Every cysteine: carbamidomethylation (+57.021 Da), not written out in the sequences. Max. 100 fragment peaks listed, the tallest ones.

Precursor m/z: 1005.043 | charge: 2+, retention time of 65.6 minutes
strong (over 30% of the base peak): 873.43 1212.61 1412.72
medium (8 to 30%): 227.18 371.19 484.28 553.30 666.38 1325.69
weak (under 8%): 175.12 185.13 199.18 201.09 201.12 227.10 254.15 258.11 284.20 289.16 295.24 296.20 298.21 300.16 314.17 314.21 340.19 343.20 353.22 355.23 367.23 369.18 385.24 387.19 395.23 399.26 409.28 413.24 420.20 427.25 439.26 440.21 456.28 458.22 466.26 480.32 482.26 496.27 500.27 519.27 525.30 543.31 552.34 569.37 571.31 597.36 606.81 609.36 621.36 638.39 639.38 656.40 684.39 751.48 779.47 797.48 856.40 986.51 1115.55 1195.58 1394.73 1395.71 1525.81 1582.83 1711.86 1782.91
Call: IIAEGISLPEIPQEVMNR - confident, 99%
Mods: none | Elemental formula: C88H149N23O28S | Calculated monoisotopic mass: 2008.0663 Da | Matched intensity: 82% | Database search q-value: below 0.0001 | From protein: 30S ribosomal protein S12 methylthiotransferase accessory factor YcaO (GPY51_05545, A0A6L9JJS7) | Position in protein: 209-226 | Measured neutral mass: 2008.071 Da
Ions assigned: y1 at 175.12, IA internal at 185.13, a2 at 199.18, AE internal at 201.09, IS internal at 201.12, PE internal at 227.10, b2 at 227.18, QE internal at 258.11, y2 at 289.16, ISL-H2O internal at 296.20, b3 at 298.21, EGI internal at 300.16, IAE internal at 314.17, ISL internal at 314.21, LPE internal at 340.19, IAEG internal at 371.19, EGIS internal at 387.19, a4 at 399.26, y3 at 420.20, b4 at 427.25, a5 at 456.28, b5 at 484.28, y4 at 519.27, a6 at 569.37, b6 at 597.36, y10++ at 606.81, a7 at 656.40, b7-H2O at 666.38, b7 at 684.39, b8-H2O at 779.47, b8 at 797.48, y7-NH3 at 856.40, y7 at 873.43, y8 at 986.51, y9 at 1115.55, y10-NH3 at 1195.58, y10 at 1212.61, y11 at 1325.69, y12 at 1412.72, y13 at 1525.81, y14 at 1582.83, y15 at 1711.86, y16 at 1782.91

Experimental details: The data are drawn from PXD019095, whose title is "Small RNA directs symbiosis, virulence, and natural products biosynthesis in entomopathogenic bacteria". Species of origin: Photorhabdus laumondii. The protein sample was treated with trypsin for digestion. Instrument of acquisition: Q Exactive.